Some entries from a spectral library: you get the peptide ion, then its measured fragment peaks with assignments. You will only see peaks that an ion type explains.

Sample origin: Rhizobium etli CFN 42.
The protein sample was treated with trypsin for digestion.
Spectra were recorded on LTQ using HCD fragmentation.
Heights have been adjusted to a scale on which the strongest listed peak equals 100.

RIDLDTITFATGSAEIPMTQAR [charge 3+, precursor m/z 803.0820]
120.08 21 imm F
175.12 12 y1
219.11 6 int(FA)
352.18 8 y6^2+
455.75 15 b8-H2O^2+
464.76 5 b8^2+
475.26 5 y4
529.29 14 b9-H2O^2+
573.81 7 b10^2+
606.30 4 y5
613.33 7 b5
615.33 5 b11-H2O^2+
624.34 6 b11^2+
643.84 6 b12-H2O^2+
686.33 5 y6-NH3
703.36 100 y6
714.38 11 b6
816.44 19 y7
827.47 18 b7
910.50 22 b8-H2O
928.51 24 b8
945.48 30 y8
1016.52 14 y9
1047.59 5 a9
1057.57 6 b9-H2O
1075.58 16 b9
1103.55 11 y10
1118.63 4 a10
1146.62 20 b10
1160.59 28 y11
1261.62 10 y12
1591.80 7 b15
Reliability: near certain

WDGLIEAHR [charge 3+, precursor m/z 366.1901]
110.07 45 imm H
158.09 10 y1-NH3
159.09 52 imm W
175.12 100 y1
312.18 20 y2
383.22 37 y3
494.25 11 y4-H2O
512.26 54 y4
625.34 22 y5
Reliability: near certain

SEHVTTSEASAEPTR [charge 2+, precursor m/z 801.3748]
110.07 11 imm H
175.12 2 y1
209.14 8 int(HV-CO)
237.14 12 int(HV)
267.11 2 int(EH)
336.13 13 b3-H2O
338.18 2 int(HVT)
354.14 59 b3
356.19 3 y3-NH3
373.22 13 y3
425.22 8 a4
435.20 1 b4-H2O
453.21 24 b4
502.26 2 y4
526.26 1 a5
536.25 4 b5-H2O
554.26 8 b5
573.30 3 y5
637.30 4 b6-H2O
655.31 3 b6
660.33 6 y6
684.33 3 y13-H2O^2+
693.34 22 y13^2+
724.33 1 b7-H2O
731.37 10 y7
742.34 1 b7
792.37 6 precursor-H2O^2+
853.37 2 b8-H2O
860.41 8 y8
871.38 2 b8
942.42 3 b9
947.45 21 y9
1030.48 2 y10-H2O
1048.49 29 y10
1082.48 1 b11-H2O
1131.53 5 y11-H2O
1149.54 100 y11
1229.53 3 b12
1230.60 2 y12-H2O
1248.61 37 y12
1385.67 2 y13
Reliability: near certain

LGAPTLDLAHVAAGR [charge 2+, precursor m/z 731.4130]
171.11 16 b2
175.12 5 y1
181.10 5 int(PT-H2O)
185.13 3 int(LA)
199.11 5 int(PT)
232.14 6 y2
242.15 7 b3
294.18 5 int(PTL-H2O)
303.18 7 y3
312.19 3 int(PTL)
374.22 20 y4
422.24 5 b5-H2O
427.22 13 int(PTLD)
440.25 3 b5
473.28 13 y5
511.79 9 y10^2+
562.32 7 y11^2+
601.84 8 y12-H2O^2+
610.34 29 y6
610.84 100 y12^2+
646.36 16 y13^2+
674.87 9 y14^2+
681.38 31 y7
722.41 4 precursor-H2O^2+
794.46 23 y8
909.49 44 y9
989.54 7 b10
1022.58 20 y10
1088.61 5 b11
1123.62 19 y11
1220.68 25 y12
Reliability: near certain

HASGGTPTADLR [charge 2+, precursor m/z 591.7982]
110.07 44 imm H
175.12 8 y1
181.11 31 a2
209.10 100 b2
278.13 4 b3-H2O
288.20 83 y2
296.14 8 b3
353.16 3 b4
478.74 2 y10-H2O^2+
514.26 3 y11-H2O^2+
582.79 94 precursor-H2O^2+
672.37 3 y6
755.41 10 y7-H2O
812.43 4 y8-H2O
869.45 19 y9-H2O
877.38 30 b10-H2O
887.46 4 y9
895.39 1 b10
956.48 93 y10-H2O
974.49 21 y10
1027.52 42 y11-H2O
1045.53 9 y11
Reliability: near certain